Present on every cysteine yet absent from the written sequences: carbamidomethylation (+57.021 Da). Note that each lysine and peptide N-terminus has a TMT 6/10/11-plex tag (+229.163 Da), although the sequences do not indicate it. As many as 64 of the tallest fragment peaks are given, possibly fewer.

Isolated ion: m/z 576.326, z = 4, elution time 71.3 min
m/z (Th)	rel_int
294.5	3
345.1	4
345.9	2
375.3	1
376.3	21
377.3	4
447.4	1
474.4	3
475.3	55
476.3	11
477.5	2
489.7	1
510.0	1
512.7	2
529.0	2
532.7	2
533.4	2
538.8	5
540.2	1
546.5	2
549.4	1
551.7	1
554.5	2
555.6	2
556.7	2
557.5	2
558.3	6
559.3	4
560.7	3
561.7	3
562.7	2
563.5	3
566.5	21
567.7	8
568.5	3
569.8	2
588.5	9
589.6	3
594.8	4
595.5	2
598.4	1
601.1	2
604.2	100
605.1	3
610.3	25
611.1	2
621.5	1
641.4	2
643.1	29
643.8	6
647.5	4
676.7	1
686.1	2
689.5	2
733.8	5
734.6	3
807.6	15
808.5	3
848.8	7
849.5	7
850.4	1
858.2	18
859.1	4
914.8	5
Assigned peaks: 376.3 -> y_1, 377.3 -> y_1 iso1, 475.3 -> y_2, 476.3 -> y_2 iso1, 588.5 -> y_3, 589.6 -> y_3 iso1, 610.3 -> b_9-H2O^2+ or y_9-H2O^2+, 733.8 -> b_11^2+, 807.6 -> b_12^2+, 858.2 -> b_13^2+
Best match: DPEQRPITADNFTIVK
Conf.: very high
Not ruled out: -
Modified residues: only the fixed ones
Elemental formula: C97[13C]8H170N24[15N]2O31
Cleavages seen: 5 of 15
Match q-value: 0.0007
From protein: Uncharacterized protein (Synpcc7942_1434, Q31NA5)
Observed mass: 2301.275 Da
Order not fixed by the main ion series: D1-N11

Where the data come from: The sample derives from Synechococcus elongatus PCC 7942 = FACHB-805. Sample conditions: strain: PCC 7942; time: dawn; extract: soluble supernatant fraction. enzyme=trypsin. For these measurements the instrument was Orbitrap Fusion Lumos and fragmentation was done by CID. Expect fragment mass errors of up to 0.5 m/z.